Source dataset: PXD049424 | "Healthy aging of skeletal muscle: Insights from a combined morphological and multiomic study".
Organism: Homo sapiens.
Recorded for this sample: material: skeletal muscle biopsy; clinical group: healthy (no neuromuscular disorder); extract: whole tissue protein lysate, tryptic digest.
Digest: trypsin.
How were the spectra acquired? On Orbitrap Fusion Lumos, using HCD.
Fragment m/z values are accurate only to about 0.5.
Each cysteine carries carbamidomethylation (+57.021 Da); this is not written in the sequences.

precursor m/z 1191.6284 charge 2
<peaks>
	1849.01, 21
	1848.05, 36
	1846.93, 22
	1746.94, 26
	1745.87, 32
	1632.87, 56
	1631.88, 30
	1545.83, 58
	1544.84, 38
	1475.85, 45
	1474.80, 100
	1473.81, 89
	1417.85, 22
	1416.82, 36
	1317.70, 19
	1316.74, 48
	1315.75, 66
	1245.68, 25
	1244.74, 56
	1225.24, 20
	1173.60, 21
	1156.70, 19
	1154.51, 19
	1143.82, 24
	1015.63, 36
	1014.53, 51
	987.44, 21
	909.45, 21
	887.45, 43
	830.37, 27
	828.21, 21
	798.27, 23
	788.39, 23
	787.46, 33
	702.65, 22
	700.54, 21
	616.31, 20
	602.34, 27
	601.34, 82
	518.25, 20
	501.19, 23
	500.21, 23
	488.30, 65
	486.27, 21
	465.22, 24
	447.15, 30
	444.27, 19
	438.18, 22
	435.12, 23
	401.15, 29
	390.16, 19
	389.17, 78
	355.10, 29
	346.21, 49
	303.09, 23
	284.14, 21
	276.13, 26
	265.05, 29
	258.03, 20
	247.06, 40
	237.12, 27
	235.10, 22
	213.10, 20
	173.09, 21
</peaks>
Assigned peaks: {"y2 +EK": 276.13, "y3 +L": 389.17, "y4 +V": 488.30, "y5 +I": 601.34, "y6 +V": 700.54, "y7 +S": 787.46, "y9 +NL": 1014.53, "y10 +E": 1143.82, "y11 +T": 1244.74, "y12 +A": 1315.75, "y13 +T": 1416.82, "y14 +G": 1473.81, "y15 +A": 1544.84, "y16 +S": 1631.88, "y17 +N": 1745.87, "y18 +T": 1846.93, "b2 +YT": 265.05, "b4 +VT": 465.22, "b9": 909.45, "b2-H2O": 247.06, "b3-H2O": 346.21, "b4-H2O": 447.15, "b5-H2O": 518.25, "a2": 237.12, "y3 M+1": 390.16, "y5 M+1": 602.34, "y9 M+1": 1015.63, "y11 M+1": 1245.68, "y12 M+1": 1316.74, "y13 M+1": 1417.85, "y14 M+1": 1474.80, "y17 M+1": 1746.94}
Matches:
1. YTVTATNSAGTATENLSVIVLEK | 99%
Monoisotopic mass: 2381.2326 Da | Mass error: +4.1 ppm | Share of listed intensity explained: 61% | Bond coverage: 18 of 22 | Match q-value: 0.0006